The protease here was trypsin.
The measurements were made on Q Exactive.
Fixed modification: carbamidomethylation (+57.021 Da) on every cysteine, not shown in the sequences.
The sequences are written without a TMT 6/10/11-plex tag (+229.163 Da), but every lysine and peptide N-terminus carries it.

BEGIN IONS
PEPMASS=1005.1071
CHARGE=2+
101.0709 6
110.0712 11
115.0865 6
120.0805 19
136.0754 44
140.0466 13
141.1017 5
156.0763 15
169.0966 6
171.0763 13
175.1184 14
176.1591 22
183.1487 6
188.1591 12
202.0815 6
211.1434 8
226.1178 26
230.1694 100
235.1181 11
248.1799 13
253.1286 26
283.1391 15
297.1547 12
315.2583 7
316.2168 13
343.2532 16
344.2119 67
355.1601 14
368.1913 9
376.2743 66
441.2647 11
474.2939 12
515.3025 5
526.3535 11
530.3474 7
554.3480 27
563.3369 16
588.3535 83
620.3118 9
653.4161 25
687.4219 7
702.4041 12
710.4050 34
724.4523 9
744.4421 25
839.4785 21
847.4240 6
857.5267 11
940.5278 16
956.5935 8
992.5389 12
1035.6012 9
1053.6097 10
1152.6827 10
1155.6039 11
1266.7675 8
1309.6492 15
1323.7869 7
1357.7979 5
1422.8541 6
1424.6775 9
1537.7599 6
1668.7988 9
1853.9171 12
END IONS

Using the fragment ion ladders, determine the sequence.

Charge 2+ and m/z 1005.1071 put the neutral mass of the precursor at 2008.200 Da.

y ions read from the C-terminal end; the starting point is water plus a proton (19.018):
y1 376.2743: +357.2565 = K(+229.16)
y3 588.3535: +212.0792 = a gap that fits D + P (order open)
y4 687.4219: +99.0684 = V
y5 744.4421: +57.0202 = G
y6 857.5267: +113.0846 = L/I
y7 956.5935: +99.0668 = V
What remains between the final y ion and the whole peptide (MH+)? 1052.61 = a gap of unknown composition

b-ion ladder, read starting at the N-terminus, from a single proton (1.007):
b1 344.2119: +343.2046 = N with the terminal +229.16
b2 441.2647: +97.0528 = P
b3 554.3480: +113.0833 = L/I
b4 653.4161: +99.0681 = V
b5 724.4523: +71.0362 = A
b6 839.4785: +115.0262 = D
b7 940.5278: +101.0493 = T
b8 1053.6097: +113.0819 = L/I
b9 1152.6827: +99.0730 = V

What the steps support is NPLVADTLVLGV{212.0792}K; they leave the rest open. Leu and Ile weigh the same, so both are written L.

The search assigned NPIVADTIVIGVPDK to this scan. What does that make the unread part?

- PD: calculated 212.080, observed 212.0792
Peptide mass: 2008.197 Da (calculated).

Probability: 99%
Peak labels: 376.2743 -> y1 | 588.3535 -> y3 | 687.4219 -> y4 | 744.4421 -> y5 | 857.5267 -> y6 | 956.5935 -> y7 | 344.2119 -> b1 | 441.2647 -> b2 | 554.3480 -> b3 | 653.4161 -> b4 | 724.4523 -> b5 | 839.4785 -> b6 | 940.5278 -> b7 | 1053.6097 -> b8 | 1152.6827 -> b9 | 1035.6012 -> b8-H2O | 316.2168 -> a1 | 526.3535 -> a3 | 230.1694 -> cleaved tag